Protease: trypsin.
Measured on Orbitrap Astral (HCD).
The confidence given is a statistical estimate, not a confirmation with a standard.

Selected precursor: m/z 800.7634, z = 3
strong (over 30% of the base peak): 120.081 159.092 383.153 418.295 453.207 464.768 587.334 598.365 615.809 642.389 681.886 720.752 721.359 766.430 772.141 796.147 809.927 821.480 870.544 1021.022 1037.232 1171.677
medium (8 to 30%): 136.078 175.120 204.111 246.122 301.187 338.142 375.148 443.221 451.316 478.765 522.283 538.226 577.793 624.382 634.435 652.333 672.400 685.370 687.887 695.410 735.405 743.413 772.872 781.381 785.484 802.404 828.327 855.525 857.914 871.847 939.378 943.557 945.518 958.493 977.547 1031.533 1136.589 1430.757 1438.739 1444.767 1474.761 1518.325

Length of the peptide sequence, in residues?
19 residues.

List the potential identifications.
[TMTpro]-LSHWQSEGVEASILAELAR (almost certain)

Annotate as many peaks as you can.
b(3) 642.39
imm. W 159.09
b(1) 418.30
y(11) 1171.68
b(3)-H2O 624.38
y(7) 785.48
y(6) 672.40
b(6)^2 522.28
b(5)^2 478.77
y(14) 1444.77
y(9) 943.56
y(1) 175.12
b(7)-H2O^2 577.79

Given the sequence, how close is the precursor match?
By calculation the m/z is 800.7663, which means an error of -3.6 ppm.